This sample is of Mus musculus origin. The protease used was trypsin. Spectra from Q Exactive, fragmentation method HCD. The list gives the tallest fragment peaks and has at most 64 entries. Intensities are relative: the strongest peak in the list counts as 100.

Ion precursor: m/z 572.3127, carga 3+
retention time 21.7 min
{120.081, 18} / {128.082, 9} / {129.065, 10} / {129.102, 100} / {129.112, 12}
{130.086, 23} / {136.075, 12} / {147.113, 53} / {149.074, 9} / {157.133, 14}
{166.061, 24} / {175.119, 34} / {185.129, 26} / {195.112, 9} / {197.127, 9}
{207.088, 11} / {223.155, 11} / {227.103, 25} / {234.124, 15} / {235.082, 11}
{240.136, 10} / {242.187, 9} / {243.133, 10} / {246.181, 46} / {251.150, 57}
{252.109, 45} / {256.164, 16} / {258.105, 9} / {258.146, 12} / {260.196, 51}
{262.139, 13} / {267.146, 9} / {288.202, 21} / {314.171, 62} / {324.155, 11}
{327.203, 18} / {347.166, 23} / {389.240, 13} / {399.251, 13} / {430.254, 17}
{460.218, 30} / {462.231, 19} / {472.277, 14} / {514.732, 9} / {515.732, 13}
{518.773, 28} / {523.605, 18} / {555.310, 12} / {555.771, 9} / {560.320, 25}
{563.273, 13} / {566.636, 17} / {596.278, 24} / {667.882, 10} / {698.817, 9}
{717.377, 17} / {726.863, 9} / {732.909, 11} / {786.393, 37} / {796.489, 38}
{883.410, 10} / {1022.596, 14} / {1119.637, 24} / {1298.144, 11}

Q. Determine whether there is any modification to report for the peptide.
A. None.

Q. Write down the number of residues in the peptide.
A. Residues: 15.

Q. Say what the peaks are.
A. 147.113 -> y1 +K; 246.181 -> y2 +V; 472.277 -> y4 +PE; 796.489 -> y7 +PVK; 1022.596 -> y9 +PE; 1119.637 -> y10 +P; 560.320 -> y10(2+); 252.109 -> b2 +HN; 596.278 -> b5 +SEK; 347.166 -> b6(2+) +P; 460.218 -> b8(2+) +PE; 129.102 -> y1-H2O; 130.086 -> y1-NH3; 235.082 -> b2-NH3; 726.863 -> b13-NH3(2+); 566.636 -> parent-NH3(3+); 324.155 -> PPE internal

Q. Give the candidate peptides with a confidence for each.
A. HNSEKPPEPVKPEVK
P(correct): 99%

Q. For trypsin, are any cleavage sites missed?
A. None.

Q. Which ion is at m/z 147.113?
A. m/z 147.113, ion y1, the last residue (K), charge 1+.